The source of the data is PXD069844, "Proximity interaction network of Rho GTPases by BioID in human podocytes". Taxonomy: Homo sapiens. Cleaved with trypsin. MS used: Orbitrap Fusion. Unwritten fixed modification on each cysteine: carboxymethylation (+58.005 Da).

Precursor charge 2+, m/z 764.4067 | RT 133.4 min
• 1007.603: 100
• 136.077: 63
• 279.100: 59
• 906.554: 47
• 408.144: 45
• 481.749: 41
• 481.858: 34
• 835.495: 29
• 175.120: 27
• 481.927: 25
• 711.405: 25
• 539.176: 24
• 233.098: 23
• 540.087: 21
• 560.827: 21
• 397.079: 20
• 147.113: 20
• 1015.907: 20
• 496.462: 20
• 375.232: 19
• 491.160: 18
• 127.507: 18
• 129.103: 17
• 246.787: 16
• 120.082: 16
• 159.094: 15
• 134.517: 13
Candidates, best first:
#1 YDEITATYLLLGR | 0.99
Modified residues: none; Chemical formula: C70H110N16O22; Calculated monoisotopic mass: 1526.7981 Da; Precursor mass error: +0.5 ppm; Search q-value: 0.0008; Residues whose order the peaks leave open: Y1-D2, T7-G12
Fragment assignments:
m/z 136.077: Y immonium
m/z 175.120: y1
m/z 279.100: b2
m/z 408.144: b3
m/z 835.495: y7
m/z 906.554: y8
m/z 1007.603: y9